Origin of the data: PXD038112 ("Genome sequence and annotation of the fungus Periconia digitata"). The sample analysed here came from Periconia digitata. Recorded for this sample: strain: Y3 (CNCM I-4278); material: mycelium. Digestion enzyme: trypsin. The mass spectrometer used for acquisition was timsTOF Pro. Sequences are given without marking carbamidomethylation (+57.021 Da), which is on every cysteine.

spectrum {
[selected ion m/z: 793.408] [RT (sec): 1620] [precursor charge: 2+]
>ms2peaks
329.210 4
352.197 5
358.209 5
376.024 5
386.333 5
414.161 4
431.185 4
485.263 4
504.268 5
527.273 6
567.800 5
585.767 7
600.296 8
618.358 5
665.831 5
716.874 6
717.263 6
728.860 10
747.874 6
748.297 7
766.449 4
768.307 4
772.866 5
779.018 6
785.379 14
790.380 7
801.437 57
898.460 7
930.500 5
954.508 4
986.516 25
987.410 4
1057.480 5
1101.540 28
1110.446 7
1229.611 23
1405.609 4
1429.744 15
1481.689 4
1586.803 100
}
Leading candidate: GVTVGADGQPSLESLR
Confidence in the match: 90%
Alternative assignments: -
Molecular formula: C66H112N20O25; Monoisotopic mass: 1584.8107 Da; Explained intensity: 42%; Cleavages seen: 6 of 15; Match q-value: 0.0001; From protein: Glutamate synthase [NADH] (PDIGIT_LOCUS4190, A0A9W4UBD5); Residues: 1838-1853; Neutral mass: 1584.801 Da
Fragment assignments:
358.209  y_3-NH3
485.263  b_6
504.268  y_4
600.296  b_7
785.379  b_9
801.437  y_7
986.516  y_9
1101.540  y_10
1229.611  y_12
1429.744  y_14